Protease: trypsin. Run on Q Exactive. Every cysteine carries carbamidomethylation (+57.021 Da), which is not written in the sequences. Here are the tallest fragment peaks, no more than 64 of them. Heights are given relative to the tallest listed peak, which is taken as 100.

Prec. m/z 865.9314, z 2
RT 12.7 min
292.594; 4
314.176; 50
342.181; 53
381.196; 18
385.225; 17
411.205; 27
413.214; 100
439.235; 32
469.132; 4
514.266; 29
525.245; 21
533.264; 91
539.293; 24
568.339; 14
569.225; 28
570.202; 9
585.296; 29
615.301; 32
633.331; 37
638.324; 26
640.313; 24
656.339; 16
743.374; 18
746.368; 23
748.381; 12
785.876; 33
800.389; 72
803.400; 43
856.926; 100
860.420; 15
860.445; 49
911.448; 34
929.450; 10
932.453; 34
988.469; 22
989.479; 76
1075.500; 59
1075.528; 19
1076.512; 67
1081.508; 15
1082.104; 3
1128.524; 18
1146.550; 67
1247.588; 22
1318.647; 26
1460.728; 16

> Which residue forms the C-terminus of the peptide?
Arginine (R).

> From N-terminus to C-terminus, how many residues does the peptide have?
It has 22 residues.

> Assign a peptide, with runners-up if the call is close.
AAGAAAATASGAGGGGVATADR 99%

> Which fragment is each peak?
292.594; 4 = unknown
314.176; 50 = unknown
342.181; 53 = b5
381.196; 18 = unknown
385.225; 17 = unknown
411.205; 27 = unknown
413.214; 100 = b6
439.235; 32 = unknown
469.132; 4 = unknown
514.266; 29 = unknown
525.245; 21 = unknown
533.264; 91 = y5
539.293; 24 = unknown
568.339; 14 = unknown
569.225; 28 = unknown
570.202; 9 = unknown
585.296; 29 = b8
615.301; 32 = y6-NH3
633.331; 37 = unknown
638.324; 26 = b9-H2O
640.313; 24 = unknown
656.339; 16 = b9
743.374; 18 = b10
746.368; 23 = y8
748.381; 12 = unknown
785.876; 33 = y20-H2O++
800.389; 72 = b11
803.400; 43 = y9
856.926; 100 = p-H2O++
860.420; 15 = y10
860.445; 49 = unknown
911.448; 34 = unknown
929.450; 10 = unknown
932.453; 34 = unknown
988.469; 22 = y12
989.479; 76 = unknown
1075.500; 59 = y13
1075.528; 19 = unknown
1076.512; 67 = y13 13C
1081.508; 15 = b16-H2O
1082.104; 3 = unknown
1128.524; 18 = y14-H2O
1146.550; 67 = y14
1247.588; 22 = y15
1318.647; 26 = y16
1460.728; 16 = y18

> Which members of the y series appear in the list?
y5, y8, y9, y10, y12, y13, y14, y15, y16 and y18.

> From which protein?
Coenzyme Q-binding protein COQ10 START domain-containing protein (CHLRE_07g345700v5, A0A2K3DKX4), residues 158 to 179.

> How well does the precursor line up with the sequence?
Calc. m/z 865.9244, error +8.0 ppm.